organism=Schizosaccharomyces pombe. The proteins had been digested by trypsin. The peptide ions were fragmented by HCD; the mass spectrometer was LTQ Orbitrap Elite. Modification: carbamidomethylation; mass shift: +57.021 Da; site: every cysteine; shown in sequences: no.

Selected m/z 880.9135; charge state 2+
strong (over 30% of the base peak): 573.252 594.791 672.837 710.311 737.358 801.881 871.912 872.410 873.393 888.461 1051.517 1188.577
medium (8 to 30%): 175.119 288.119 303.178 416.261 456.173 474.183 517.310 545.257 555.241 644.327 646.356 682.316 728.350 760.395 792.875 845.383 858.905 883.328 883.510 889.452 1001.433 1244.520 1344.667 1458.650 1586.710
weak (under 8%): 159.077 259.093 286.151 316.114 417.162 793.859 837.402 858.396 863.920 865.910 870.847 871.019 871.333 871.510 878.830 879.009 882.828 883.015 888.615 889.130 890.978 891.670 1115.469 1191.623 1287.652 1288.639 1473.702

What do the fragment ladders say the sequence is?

For precursor m/z 880.9135 and charge 2+: neutral mass 1759.812 Da.

y series, C-terminal residue first, counted from water plus a proton (19.018):
y1 175.119: +156.101 = R
y2 303.178: +128.059 = Q
y3 416.261: +113.083 = L/I
y4 517.310: +101.049 = T
y5 646.356: +129.046 = E
y6 760.395: +114.039 = N
y7 888.461: +128.066 = Q
y8 1051.517: +163.056 = Y
y9 1188.577: +137.060 = H
y10 1287.652: +99.075 = V
y11 1344.667: +57.015 = G
y12 1473.702: +129.035 = E
Step from the last y ion to MH+: 287.12 = a gap, perhaps T + W

b series, N-terminal end first, starting from the mass of a proton (1.007):
b2 159.077: +158.070 = a gap, perhaps A + S, or G + T
b3 288.119: +129.042 = E
b4 417.162: +129.043 = E
b5 474.183: +57.021 = G
b6 573.252: +99.069 = V
b7 710.311: +137.059 = H
b9 1001.433: +291.122 = a gap, perhaps Q + Y
b10 1115.469: +114.036 = N
b11 1244.520: +129.051 = E
b13 1458.650: +214.130 = a gap, perhaps L/I + T
b14 1586.710: +128.060 = Q
Step from the final b ion to the whole peptide (MH+ - H2O): 156.10 = R

So far the sequence reads [gap 158.070]EEGVHYQNETLQR, with masses in place of the unread parts. Leu and Ile weigh the same, so both are written L.

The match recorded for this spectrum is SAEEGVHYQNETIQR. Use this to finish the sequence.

SA accounts for the 158.070 gap (calc. 158.069).
Its calculated mass is 1759.813 Da, and the precursor gives 1759.812.

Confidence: very high, 99%
Fragment annotation: 159.077 b2 | 175.119 y1 | 259.093 EE internal | 286.151 y2-NH3 | 288.119 b3 | 303.178 y2 | 316.114 EEG internal | 416.261 y3 | 417.162 b4 | 456.173 b5-H2O | 474.183 b5 | 517.310 y4 | 545.257 a6 | 555.241 b6-H2O | 573.252 b6 | 594.791 y9²⁺ | 644.327 y10²⁺ | 646.356 y5 | 672.837 y11²⁺ | 682.316 a7 | 710.311 b7 | 728.350 y12-H2O²⁺ | 737.358 y12²⁺ | 760.395 y6 | 792.875 y13-H2O²⁺ | 793.859 b14²⁺ | 801.881 y13²⁺ | 837.402 y14²⁺ | 871.912 parent-H2O²⁺ | 872.410 parent-H2O²⁺ isotope | 888.461 y7 | 1001.433 b9 | 1051.517 y8 | 1115.469 b10 | 1188.577 y9 | 1244.520 b11 | 1287.652 y10 | 1344.667 y11 | 1458.650 b13 | 1473.702 y12 | 1586.710 b14